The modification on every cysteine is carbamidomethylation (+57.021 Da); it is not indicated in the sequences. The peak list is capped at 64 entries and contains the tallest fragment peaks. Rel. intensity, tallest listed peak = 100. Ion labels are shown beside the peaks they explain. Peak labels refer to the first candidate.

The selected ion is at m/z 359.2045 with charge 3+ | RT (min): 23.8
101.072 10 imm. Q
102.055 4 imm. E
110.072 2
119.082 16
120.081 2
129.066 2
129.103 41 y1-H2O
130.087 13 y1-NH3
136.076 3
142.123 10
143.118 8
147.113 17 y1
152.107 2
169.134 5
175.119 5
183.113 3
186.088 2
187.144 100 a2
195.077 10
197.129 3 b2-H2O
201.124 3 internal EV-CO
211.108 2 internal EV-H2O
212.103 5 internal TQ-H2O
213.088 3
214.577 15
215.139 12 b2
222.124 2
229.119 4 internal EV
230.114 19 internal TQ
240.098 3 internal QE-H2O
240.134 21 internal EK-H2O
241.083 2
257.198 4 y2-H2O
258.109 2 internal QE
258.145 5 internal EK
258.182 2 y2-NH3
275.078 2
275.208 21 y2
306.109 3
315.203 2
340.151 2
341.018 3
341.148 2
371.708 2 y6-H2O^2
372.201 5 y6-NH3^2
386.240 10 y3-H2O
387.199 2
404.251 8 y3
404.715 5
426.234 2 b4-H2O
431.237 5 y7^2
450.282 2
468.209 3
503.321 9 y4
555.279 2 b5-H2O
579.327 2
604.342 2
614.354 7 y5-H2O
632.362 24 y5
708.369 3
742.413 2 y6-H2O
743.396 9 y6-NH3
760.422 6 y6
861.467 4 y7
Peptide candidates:
* TLTQEVEKK: 0.99
Modified residues: none; Monoisotopic mass: 1074.5921 Da; Explained intensity: 76%; Cleavages seen: 7 of 8; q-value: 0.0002; Protein match: ETS-related transcription factor Elf-1 (ELF1, P32519)

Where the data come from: Conditions of this sample: material: SDS-PAGE gel band of immunoprecipitate; treatment: immunoprecipitation with monoclonal antibody; extract: antibody pull-down, in-gel digest. Proteolytic enzyme: trypsin. The fragments were produced by HCD.